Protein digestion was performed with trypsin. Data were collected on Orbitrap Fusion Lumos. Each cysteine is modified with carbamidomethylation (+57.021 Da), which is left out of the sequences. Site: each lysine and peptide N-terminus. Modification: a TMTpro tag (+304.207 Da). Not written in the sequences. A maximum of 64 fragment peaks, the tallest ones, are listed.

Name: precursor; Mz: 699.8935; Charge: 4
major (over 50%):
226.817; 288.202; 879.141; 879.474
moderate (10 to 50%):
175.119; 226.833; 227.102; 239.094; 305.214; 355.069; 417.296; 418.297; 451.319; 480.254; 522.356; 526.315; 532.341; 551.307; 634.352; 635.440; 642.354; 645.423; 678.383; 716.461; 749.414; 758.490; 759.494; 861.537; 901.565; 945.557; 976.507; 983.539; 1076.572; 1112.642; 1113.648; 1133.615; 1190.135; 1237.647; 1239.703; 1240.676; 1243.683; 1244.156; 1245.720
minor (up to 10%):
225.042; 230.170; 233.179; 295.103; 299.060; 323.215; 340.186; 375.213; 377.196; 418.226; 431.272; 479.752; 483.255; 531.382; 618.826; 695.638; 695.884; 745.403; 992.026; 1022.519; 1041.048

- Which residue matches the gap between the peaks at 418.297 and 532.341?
  The residue matching the gap of 114.044 is asparagine (N), residue mass 114.043.

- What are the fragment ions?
  175.119 = y1 +R, 377.196 = y3 +MA, 526.315 = y6++ +LKE, 634.352 = y8++ +SE, 551.307 = y11+++ +RVE, 1041.048 = y15++, 1076.572 = y16++ +A, 1190.135 = y18++ +NL, 418.297 = b1 +L, 532.341 = b2 +N, 645.423 = b3 +L, 716.461 = b4 +A, 695.638 = p-NH3++++, 305.214 = whole tag, 695.884 = p-NH3++++ M+1

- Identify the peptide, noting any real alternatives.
  LNLAVTNDRVESELKEMAR
ID confidence: very high

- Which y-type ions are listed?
  y1, y3, y6, y8, y11, y15, y16 and y18.

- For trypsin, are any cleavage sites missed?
  The missed-cleavage count is 2, with no cut after R9 and K15.

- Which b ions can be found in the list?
  b1, b2, b3 and b4.

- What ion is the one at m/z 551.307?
  m/z 551.307 is due to y11+++, that is, the last 11 residues (RVESELKEMAR), charge 3+.